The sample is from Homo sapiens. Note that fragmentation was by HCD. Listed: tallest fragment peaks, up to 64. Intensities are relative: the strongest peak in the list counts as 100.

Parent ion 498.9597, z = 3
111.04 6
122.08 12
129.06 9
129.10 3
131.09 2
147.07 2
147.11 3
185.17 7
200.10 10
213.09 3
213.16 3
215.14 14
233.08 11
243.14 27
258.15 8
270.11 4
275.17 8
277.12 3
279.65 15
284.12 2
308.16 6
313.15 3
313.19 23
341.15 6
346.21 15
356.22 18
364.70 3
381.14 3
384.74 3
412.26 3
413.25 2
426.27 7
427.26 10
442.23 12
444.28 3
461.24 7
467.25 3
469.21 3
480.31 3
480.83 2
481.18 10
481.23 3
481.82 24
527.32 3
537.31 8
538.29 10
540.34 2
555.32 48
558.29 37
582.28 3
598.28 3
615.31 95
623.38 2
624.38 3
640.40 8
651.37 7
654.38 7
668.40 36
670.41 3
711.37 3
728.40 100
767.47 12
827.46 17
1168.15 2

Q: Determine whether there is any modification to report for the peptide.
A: No, there is none to report.

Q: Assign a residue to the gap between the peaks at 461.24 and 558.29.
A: Gap: 97.05 | Match: proline (P) | Residue mass: 97.05

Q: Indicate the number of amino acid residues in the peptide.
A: It has 14 residues.

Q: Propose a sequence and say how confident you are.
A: LEIAQIVLGPDAQK - 99%

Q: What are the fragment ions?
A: 728.40 is y7, 615.31 is y6, 555.32 is b5, 558.29 is y5, 668.40 is b6, 243.14 is b2, 313.19 is int IAQ, 356.22 is b3, 827.46 is y8, 346.21 is y3, 279.65 is y5(2+), 215.14 is a2, 442.23 is int EIAQ, 767.47 is b7, 427.26 is b4, 200.10 is int AQ, 538.29 is b5-NH3, 275.17 is y2, 258.15 is y2-NH3, 640.40 is a6, 537.31 is b5-H2O, 651.37 is b6-NH3, 426.27 is int IAQI, 461.24 is y4, 185.17 is int IV-CO, 308.16 is y6(2+), 341.15 is int GPDA, 270.11 is int GPD, 527.32 is a5, 364.70 is y7(2+), 213.16 is int IV, 213.09 is int PD, 412.26 is int AQIV, 598.28 is y6-NH3, 711.37 is y7-NH3, 129.10 is y1-H2O, 147.11 is y1, 284.12 is int PDA

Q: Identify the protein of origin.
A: Protein FAM200C (FAM200C, Q8IZ13), residues 121 to 134.

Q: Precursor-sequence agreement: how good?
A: Since the calculated m/z is 498.9557, the error works out to +8.0 ppm.

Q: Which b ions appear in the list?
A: b2, b3, b4, b5, b6 and b7.